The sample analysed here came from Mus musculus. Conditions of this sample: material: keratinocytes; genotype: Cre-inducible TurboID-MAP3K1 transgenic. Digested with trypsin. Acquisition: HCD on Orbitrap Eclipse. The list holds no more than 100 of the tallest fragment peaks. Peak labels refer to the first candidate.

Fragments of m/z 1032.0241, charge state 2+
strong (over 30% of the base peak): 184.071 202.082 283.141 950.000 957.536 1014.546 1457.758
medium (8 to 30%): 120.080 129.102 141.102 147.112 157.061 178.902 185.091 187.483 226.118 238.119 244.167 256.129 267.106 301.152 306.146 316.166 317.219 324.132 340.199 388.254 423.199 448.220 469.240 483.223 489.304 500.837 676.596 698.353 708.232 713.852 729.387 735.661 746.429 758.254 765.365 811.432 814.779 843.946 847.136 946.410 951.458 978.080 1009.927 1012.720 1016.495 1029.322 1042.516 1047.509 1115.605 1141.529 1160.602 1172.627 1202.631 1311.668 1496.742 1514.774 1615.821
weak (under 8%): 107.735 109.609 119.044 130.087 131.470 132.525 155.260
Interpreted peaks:
- 147.112: y(1)
- 317.219: y(3)
- 388.254: y(4)
- 489.304: y(5)
- 746.429: y(7)
- 957.536: y(9)
- 1115.605: y(11)
- 1202.631: y(12)
- 1457.758: y(15)
- 729.387: y(15)++
- 1615.821: y(17)
- 202.082: b(2)
- 301.152: b(3)
- 448.220: b(4)
- 129.102: y(1)-H2O
- 130.087: y(1)-NH3
- 184.071: b(2)-H2O
- 283.141: b(3)-H2O
- 185.091: internal PS
- 238.119: internal SAP-H2O
- 256.129: internal SAP
- 306.146: internal FSA
- 340.199: internal PNK
- 469.240: internal PNKE
- 120.080: imm. F
Top candidate: [+57.0215]-GSVFSAPSASGTPNKETAGLK, 70%
Neutral mass: 2062.034 Da